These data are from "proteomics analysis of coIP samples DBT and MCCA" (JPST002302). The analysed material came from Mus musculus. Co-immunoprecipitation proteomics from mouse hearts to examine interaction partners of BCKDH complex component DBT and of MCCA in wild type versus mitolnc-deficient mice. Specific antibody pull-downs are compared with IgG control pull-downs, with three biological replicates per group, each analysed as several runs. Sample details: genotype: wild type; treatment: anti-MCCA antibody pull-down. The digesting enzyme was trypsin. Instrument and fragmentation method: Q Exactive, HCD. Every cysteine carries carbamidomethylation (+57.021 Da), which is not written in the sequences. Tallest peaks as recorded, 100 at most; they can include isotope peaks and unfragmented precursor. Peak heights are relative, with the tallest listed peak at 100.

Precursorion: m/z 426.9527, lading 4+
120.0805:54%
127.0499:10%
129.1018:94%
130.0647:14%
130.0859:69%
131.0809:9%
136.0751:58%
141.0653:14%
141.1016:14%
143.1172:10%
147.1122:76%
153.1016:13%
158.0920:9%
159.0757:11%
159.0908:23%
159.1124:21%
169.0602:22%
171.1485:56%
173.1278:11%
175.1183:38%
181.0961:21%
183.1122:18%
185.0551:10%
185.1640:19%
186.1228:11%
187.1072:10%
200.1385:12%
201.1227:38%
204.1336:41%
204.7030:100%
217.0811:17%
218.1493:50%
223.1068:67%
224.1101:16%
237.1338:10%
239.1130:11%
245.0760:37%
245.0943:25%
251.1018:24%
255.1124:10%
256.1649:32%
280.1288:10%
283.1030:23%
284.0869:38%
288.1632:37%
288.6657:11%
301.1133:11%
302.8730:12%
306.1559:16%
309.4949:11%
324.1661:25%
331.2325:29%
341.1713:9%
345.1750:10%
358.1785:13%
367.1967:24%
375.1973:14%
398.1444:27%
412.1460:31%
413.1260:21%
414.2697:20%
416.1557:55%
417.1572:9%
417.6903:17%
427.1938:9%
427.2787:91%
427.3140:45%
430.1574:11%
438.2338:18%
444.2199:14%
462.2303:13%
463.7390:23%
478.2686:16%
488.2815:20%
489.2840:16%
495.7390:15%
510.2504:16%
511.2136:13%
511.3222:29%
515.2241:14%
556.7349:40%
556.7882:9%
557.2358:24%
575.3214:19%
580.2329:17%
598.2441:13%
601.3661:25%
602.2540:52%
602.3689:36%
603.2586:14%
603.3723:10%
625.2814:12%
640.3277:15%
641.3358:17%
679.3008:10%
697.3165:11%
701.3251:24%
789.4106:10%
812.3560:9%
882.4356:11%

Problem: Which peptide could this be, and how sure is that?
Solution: QGDEVSVHYDPM[+15.9949]IAK
Estimated probability: 0.99
Close rivals: none close

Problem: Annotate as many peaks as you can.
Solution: 129.1018 y1-H2O, 130.0859 y1-NH3, 136.0751 Y immonium, 147.1122 y1, 158.0920 a2, 169.0602 b2-NH3, 200.1385 y2-H2O, 201.1227 y2-NH3, 218.1493 y2, 256.1649 y5-CH4SO++, 283.1030 b3-H2O, 284.0869 b3-NH3, 288.1632 y5++, 288.6657 y5++ M+1, 301.1133 b3, 306.1559 internal SVH-H2O, 324.1661 internal SVH, 331.2325 y3, 358.1785 internal PM[+15.9949]I, 412.1460 b4-H2O, 413.1260 b4-NH3, 414.2697 y4-CH4SO, 416.1557 internal HYD, 417.1572 internal HYD M+1, 417.6903 b8-H2O++, 430.1574 b4, 463.7390 y8-CH4SO++, 478.2686 y4, 495.7390 y8++, 511.2136 b5-H2O, 511.3222 y5-CH4SO, 515.2241 internal VHYD, 556.7349 b10-H2O++, 557.2358 b10-H2O++ M+1, 575.3214 y5, 598.2441 b6-H2O, 697.3165 b7-H2O, 789.4106 y7-CH4SO

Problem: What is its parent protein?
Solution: Methylcrotonoyl-CoA carboxylase subunit alpha, mitochondrial (Mccc1, Q99MR8), residues 418 to 432.